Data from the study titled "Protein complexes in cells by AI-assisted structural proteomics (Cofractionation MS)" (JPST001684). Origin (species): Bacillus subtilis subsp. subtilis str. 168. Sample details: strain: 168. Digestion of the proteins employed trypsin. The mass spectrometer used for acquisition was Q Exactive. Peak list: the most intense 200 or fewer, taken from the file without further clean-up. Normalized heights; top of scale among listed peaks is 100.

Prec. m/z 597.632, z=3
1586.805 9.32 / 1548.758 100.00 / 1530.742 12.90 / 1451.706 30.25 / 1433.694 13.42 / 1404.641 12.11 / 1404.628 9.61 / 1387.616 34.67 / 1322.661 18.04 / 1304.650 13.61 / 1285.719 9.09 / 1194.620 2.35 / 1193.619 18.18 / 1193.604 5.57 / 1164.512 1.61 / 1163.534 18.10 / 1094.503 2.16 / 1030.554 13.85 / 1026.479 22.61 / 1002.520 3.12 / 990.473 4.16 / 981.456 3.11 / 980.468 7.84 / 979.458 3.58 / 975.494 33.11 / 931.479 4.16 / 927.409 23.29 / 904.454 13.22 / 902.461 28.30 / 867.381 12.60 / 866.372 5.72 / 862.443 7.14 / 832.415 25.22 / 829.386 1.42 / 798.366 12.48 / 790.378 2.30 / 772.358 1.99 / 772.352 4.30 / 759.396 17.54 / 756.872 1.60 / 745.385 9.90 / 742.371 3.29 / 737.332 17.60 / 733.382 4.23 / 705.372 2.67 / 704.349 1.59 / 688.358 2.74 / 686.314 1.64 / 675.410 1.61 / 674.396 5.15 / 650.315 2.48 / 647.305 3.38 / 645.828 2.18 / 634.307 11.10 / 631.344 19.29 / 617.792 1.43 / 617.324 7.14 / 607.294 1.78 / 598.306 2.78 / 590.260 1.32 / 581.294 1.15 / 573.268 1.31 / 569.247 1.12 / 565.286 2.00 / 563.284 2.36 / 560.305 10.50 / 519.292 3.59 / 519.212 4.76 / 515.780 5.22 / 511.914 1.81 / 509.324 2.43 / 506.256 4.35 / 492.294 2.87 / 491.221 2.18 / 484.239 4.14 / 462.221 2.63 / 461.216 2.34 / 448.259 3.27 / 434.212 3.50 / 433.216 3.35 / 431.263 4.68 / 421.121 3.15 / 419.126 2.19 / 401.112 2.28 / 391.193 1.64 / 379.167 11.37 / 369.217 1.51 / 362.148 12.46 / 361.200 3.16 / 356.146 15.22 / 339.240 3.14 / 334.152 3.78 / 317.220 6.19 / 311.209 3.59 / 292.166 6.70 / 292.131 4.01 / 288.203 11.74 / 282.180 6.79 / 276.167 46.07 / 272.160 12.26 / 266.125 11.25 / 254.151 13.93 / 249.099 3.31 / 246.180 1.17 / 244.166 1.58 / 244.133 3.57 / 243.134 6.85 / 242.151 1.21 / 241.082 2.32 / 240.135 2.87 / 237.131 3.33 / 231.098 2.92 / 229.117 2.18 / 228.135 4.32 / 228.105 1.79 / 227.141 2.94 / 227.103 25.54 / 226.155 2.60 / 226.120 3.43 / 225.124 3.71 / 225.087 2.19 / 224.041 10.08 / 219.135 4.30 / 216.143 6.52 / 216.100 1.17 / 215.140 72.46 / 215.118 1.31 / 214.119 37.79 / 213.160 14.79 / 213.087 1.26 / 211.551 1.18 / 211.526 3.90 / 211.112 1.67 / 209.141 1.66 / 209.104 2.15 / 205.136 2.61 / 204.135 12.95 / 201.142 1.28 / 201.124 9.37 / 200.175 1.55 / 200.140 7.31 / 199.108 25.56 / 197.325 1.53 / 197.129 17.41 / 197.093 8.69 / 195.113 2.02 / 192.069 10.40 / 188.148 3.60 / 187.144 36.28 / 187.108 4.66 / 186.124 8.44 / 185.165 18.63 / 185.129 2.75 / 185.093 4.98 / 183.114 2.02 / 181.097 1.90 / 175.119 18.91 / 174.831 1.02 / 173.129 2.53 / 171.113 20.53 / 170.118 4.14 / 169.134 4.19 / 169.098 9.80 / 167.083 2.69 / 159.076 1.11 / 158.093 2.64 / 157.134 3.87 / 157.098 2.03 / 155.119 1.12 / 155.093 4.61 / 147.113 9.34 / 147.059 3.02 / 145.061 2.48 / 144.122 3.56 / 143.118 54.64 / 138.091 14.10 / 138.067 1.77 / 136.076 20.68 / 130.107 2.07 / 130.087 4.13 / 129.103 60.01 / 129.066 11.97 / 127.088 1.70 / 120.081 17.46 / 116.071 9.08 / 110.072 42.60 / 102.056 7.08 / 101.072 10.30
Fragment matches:
101.072 → Q immonium
102.056 → a1
136.076 → Y immonium
158.093 → y1-NH3
175.119 → y1
215.140 → a2
216.143 → a2 iso1
225.124 → b2-H2O
243.134 → b2
288.203 → y2
356.146 → internal-PEE
431.263 → y3
515.780 → y8(2+)
519.212 → internal-PEEY
560.305 → y4
563.284 → internal-YKE[+14.0157]Q
607.294 → b10-H2O(2+)
631.344 → y5
647.305 → internal-PEEYK
742.371 → y6-NH3
759.396 → y6
902.461 → y7
1030.554 → y8
1193.619 → y9
1194.620 → y9 iso1
1304.650 → y10-H2O
1322.661 → y10
1433.694 → y11-H2O
1451.706 → y11
1530.742 → y12-H2O
1548.758 → y12
Proposed peptide: EIPEEYKE[+14.0157]QAEE[+14.0157]LR
Est. probability: 85%
Modifications: methylation on E8 and methylation on E12 | Calculated monoisotopic mass: 1789.8734 Da | Matched intensity: 29% | Bonds covered: 12 of 13